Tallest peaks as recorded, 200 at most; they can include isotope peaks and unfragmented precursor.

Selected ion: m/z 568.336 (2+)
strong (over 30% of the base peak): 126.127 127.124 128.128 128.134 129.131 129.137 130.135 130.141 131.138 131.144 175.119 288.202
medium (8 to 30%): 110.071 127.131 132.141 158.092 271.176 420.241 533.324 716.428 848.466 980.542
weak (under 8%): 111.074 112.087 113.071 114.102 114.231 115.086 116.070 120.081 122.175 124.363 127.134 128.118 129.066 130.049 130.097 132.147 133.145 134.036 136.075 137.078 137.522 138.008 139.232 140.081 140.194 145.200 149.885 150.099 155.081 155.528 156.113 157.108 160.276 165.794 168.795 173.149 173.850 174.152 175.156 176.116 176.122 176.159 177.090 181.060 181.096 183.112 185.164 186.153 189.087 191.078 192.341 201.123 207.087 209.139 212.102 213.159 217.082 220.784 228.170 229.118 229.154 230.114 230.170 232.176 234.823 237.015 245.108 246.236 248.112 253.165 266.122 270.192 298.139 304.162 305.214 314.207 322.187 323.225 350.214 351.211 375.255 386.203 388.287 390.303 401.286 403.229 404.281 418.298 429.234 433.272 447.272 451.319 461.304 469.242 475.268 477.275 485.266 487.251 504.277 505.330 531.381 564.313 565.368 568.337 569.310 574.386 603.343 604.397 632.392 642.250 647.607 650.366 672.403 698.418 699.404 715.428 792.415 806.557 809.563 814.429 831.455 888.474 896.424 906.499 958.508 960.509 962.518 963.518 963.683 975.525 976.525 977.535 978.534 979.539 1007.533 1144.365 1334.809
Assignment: [+304.2071]-DLVTDLR (prob. 99%)
Modifications: a TMTpro tag on the N-terminus
Calculated mass: 1134.6569 Da
Matched intensity: 80%
Backbone bonds with an ion: 6 of 6
Precursor neutral mass: 1134.657 Da
Fragment assignments:
112.087	imm R-NH3
126.127	reporter ion
127.124	reporter ion
127.131	reporter ion
127.134	reporter ion
128.128	reporter ion
128.134	reporter ion
129.131	reporter ion
129.137	reporter ion
130.135	reporter ion
130.141	reporter ion
131.138	reporter ion
131.144	reporter ion
132.141	reporter ion
132.147	reporter ion
133.145	reporter ion
157.108	y1-H2O+
158.092	y1-NH3+
175.119	y1+
176.122	y1+ isotope
183.112	internal VT-H2O
185.164	internal LV-CO
189.087	internal TD-CO
201.123	internal VT
213.159	internal LV
217.082	internal TD
229.118	internal DL
270.192	y2-H2O+
271.176	y2-NH3+
288.202	y2+
305.214	intact tag
314.207	internal LVT
386.203	y3-NH3+
403.229	y3+
420.241	b1+
429.234	internal LVTD
487.251	y4-NH3+
504.277	y4+
505.330	a2+
533.324	b2+
568.337	prec++
603.343	y5+
604.397	a3+
632.392	b3+
698.418	y6-H2O+
699.404	y6-NH3+
715.428	b4-H2O+
716.428	y6+
848.466	b5+

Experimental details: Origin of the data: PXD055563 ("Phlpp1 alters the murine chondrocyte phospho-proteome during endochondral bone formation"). The sample originates from Mus musculus. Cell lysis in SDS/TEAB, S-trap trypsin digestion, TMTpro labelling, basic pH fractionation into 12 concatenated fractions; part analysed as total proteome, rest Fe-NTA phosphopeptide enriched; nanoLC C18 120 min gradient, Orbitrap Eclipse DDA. Conditions of this sample: material: chondrocytes; extract: total protein (unenriched); fraction: 09. Protease used: trypsin.